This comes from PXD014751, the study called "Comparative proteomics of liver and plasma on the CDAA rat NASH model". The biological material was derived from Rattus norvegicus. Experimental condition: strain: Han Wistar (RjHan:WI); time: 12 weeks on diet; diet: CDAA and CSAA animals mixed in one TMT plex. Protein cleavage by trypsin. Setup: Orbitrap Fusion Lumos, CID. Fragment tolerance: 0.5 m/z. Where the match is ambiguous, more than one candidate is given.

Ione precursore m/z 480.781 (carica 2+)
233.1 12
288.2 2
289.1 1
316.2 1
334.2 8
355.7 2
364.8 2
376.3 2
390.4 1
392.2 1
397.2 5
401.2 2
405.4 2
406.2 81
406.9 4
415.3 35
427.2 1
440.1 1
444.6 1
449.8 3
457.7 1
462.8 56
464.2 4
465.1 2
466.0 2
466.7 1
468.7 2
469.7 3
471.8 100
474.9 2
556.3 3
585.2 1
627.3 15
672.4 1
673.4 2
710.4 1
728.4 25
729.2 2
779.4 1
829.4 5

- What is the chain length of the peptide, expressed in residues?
  8 residues long.

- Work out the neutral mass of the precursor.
  Subtract 1.00728 from the m/z and multiply the result by 2: 959.547 Da.

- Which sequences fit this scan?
  [TMT6plex]-TGPAATTL
Assignment confidence: secure

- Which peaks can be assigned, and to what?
  precursor-H2O 2+ 471.8; b6 728.4; b5 627.3; y2 233.1; y3 334.2; b7 829.4; b4 556.3; y4 405.4; b6 M+1 729.2

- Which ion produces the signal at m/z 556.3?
  The signal at m/z 556.3 corresponds to b4, namely the first 4 residues (TGPA), charge 1+.

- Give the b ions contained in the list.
  b4, b5, b6 and b7.